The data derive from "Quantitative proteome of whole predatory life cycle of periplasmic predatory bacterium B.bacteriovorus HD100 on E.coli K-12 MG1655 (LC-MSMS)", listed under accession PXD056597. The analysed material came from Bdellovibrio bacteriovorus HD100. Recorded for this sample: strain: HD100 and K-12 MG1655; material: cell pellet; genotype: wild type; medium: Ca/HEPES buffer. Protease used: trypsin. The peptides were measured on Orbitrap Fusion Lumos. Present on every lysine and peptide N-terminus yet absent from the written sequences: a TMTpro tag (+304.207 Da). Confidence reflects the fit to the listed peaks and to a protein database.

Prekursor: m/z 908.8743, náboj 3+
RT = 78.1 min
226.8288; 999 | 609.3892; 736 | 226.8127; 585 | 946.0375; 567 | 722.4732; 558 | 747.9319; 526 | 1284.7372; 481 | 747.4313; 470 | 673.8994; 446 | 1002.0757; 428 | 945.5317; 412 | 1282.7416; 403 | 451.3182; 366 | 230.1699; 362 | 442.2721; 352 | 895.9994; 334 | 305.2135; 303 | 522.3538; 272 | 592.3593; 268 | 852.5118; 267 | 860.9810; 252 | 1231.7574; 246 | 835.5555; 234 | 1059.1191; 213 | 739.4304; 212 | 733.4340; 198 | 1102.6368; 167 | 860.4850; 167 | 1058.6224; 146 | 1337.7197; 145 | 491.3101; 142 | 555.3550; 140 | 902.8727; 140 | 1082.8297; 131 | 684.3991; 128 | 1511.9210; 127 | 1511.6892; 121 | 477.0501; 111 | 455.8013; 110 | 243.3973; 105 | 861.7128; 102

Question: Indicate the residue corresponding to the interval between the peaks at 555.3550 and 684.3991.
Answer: Measured gap 129.0441 versus residue mass 129.0426: a match to glutamate (E).

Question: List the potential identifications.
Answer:
- HLETEKFPEAVLLSAK, 99%

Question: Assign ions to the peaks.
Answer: 305.2135 -> whole tag, 442.2721 -> b1, 451.3182 -> y1, 522.3538 -> y2, 555.3550 -> b2, 592.3593 -> y3-NH3, 609.3892 -> y3, 673.8994 -> b6++, 684.3991 -> b3, 722.4732 -> y4, 747.4313 -> b7++, 747.9319 -> b7++ isotope, 835.5555 -> y5, 860.4850 -> b9++, 860.9810 -> b9++ isotope, 895.9994 -> b10++, 902.8727 -> p-H2O+++, 945.5317 -> b11++, 946.0375 -> b11++ isotope, 1002.0757 -> b12++, 1058.6224 -> b13++, 1059.1191 -> b13++ isotope, 1231.7574 -> y9

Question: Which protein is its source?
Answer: Lipid/polyisoprenoid-binding YceI-like domain-containing protein (Bd2527, Q6MK83), residues 78 to 93.

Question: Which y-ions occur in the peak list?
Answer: y1, y2, y3, y4, y5 and y9.

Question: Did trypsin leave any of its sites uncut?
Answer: 1, on the C-terminal side of K6.

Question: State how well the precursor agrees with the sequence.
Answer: The calculated m/z is 908.8754, so the error is -1.2 ppm.